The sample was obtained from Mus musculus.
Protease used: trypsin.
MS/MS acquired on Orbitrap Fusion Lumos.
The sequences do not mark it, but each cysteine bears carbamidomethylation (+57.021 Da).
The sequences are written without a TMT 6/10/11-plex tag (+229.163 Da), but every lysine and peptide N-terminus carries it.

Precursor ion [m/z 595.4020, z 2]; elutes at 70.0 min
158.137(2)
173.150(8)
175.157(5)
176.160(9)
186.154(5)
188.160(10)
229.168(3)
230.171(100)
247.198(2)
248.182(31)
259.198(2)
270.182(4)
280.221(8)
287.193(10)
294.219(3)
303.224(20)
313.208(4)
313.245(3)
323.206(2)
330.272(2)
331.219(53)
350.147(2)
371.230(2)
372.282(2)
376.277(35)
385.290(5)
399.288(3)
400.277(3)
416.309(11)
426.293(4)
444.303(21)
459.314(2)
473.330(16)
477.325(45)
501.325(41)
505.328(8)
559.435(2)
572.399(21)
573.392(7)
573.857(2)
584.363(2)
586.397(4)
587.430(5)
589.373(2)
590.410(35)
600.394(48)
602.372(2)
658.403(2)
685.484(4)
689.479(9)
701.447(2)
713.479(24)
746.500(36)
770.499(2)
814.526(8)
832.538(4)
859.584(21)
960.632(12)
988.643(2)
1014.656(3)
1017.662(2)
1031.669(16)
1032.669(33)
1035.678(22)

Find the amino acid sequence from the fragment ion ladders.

The neutral mass of the precursor (m/z 595.4020, 2+) is 1188.789 Da.

Take water plus a proton (19.018) as the start and read the y series from the C-terminus:
y1 376.277: +357.259 = K(+229.16)
y2 477.325: +101.048 = T
y3 590.410: +113.085 = L/I
y4 689.479: +99.069 = V
y5 746.500: +57.021 = G
y6 859.584: +113.084 = L/I
MH+ - last y ion: 330.21 = T with the terminal +229.16

Series: b; read from: N-terminus; start: a proton (1.007):
b1 331.219: +330.212 = T with the terminal +229.16
b2 444.303: +113.084 = L/I
b3 501.325: +57.022 = G
b4 600.394: +99.069 = V
b5 713.479: +113.085 = L/I
b6 814.526: +101.047 = T
Taking water and the last b ion from MH+ leaves 357.26 = K(+229.16)

The peptide matched here is TIGVITK; its mass is calculated as 1188.785 Da. Telling L from I takes more than these masses.

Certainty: 90%
Other contenders: TIGVLTK (prob. 5%)
Interpreted peaks, taking the likeliest candidate: 376.277 is y1, 477.325 is y2, 590.410 is y3, 689.479 is y4, 746.500 is y5, 859.584 is y6, 331.219 is b1, 444.303 is b2, 501.325 is b3, 600.394 is b4, 713.479 is b5, 814.526 is b6, 459.314 is y2-H2O, 572.399 is y3-H2O, 426.293 is b2-H2O, 303.224 is a1, 416.309 is a2, 473.330 is a3, 685.484 is a5, 586.397 is p-H2O^2, 270.182 is int IGV, 371.230 is int GVIT, 230.171 is whole tag